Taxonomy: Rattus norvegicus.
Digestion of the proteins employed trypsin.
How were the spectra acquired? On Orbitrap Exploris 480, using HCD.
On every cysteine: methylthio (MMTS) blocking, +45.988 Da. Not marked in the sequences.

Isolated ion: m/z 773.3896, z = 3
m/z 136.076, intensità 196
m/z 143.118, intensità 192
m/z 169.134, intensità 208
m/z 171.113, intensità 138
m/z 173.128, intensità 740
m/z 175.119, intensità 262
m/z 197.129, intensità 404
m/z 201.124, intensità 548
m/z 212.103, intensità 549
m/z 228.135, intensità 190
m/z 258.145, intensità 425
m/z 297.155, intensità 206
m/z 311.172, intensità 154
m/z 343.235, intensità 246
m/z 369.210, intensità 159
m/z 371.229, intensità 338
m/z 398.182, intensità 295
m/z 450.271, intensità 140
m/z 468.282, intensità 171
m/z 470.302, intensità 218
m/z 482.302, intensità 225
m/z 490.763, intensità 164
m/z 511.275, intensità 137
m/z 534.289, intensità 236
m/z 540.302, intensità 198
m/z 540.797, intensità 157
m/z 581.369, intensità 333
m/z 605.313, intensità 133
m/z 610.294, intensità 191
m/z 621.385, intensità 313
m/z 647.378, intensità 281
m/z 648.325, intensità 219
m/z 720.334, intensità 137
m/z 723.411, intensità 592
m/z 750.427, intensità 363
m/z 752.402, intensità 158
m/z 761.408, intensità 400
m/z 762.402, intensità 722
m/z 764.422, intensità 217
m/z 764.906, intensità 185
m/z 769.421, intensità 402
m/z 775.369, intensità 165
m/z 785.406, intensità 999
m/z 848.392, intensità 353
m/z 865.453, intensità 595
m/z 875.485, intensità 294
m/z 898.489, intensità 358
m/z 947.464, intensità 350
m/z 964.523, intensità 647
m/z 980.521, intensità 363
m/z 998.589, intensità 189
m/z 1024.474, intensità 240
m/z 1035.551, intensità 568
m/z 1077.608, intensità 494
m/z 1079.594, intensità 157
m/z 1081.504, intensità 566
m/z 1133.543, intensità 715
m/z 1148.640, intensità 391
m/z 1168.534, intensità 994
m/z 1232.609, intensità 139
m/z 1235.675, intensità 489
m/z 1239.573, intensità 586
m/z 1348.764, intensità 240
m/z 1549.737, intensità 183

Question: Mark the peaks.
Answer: 534.289 -> y5; 647.378 -> y6 +I; 762.402 -> y7 +D; 875.485 -> y8 +L; 1024.474 -> y9 +C; 1081.504 -> y10 +G; 1168.534 -> y11 +S; 1239.573 -> y12 +A; 1549.737 -> y15 +PNV; 775.369 -> y15++; 201.124 -> b2 +TV; 258.145 -> b3 +G; 371.229 -> b4 +I; 470.302 -> b5 +V; 769.421 -> b8 +GNQ; 980.521 -> b10 +PN; 1079.594 -> b11 +V; 752.402 -> b8-NH3; 173.128 -> a2; 343.235 -> a4; 311.172 -> internal PNV

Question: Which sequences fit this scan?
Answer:
1) TVGIVGNQPNVASGCLDINSSVK (almost certain, 99%)
Likely co-fragmented peptide: AGVSVWVQAVEMDR [z=2] - 175.119 -> y1; 228.135 -> b3; 720.334 -> y6; 848.392 -> y7; 947.464 -> y8; 1133.543 -> y9; 1232.609 -> y10